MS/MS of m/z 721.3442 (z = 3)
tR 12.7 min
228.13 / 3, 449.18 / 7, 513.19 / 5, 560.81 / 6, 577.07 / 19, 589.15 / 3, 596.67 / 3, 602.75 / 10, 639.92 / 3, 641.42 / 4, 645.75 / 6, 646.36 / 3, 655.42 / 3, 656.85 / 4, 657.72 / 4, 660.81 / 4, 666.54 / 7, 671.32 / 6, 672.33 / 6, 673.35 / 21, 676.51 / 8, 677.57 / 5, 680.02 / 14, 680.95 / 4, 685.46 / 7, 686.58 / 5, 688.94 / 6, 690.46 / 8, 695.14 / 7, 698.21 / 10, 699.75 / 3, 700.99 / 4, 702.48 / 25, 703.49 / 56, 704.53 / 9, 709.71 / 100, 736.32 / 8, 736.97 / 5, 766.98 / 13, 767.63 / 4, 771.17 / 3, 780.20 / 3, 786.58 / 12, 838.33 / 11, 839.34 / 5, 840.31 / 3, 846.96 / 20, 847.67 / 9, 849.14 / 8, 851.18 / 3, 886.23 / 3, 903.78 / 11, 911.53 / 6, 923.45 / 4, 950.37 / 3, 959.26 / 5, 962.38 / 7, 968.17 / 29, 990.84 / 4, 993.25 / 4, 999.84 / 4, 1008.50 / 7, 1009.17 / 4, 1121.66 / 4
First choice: QVEIC(+57.02)HNEGATHISHGSTGK (0.99)
Modified residues: carbamidomethylation on C5; Calculated mass: 2160.9971 Da; Precursor error: +6.3 ppm; Intensity explained: 34%
Peak identities:
y(5)	449.18
y(7)	673.35
y(8)	786.58
y(9)	923.45
y(12) 2+	577.07
y(13) 2+	641.42
y(14) 2+	698.21
y(15) 2+	766.98
y(16) 2+	846.96
y(17) 2+	903.78
y(17) 3+	602.75
y(18) 2+	968.17
b(2)	228.13
b(12) 2+	688.94
b(12)-H2O 2+	680.02
b(13)-H2O 2+	736.32
y(16)-NH3 2+ or y(16)-H2O 2+	838.33

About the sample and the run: The study examines how salt (NaCl) concentration in the growth medium affects squalene metabolism in the thraustochytrid Thraustochytrium sp. ATCC 26185. Cells grown at 0 and 5 g/L NaCl were harvested at the point of highest specific squalene productivity and compared by fractionated proteomics. Cells harvested by centrifugation; 100 µg total protein digested per sample; peptides separated into eight fractions, each analysed by LC-MS/MS on LTQ Orbitrap Elite. Sample details: organism: Thraustochytrium sp; strain: ATCC 26185; material: cells; treatment: NaCl 0 g/L. enzyme=trypsin. Fragmentation | CID. Fragments were measured at unit resolution, so match them within 0.5 m/z.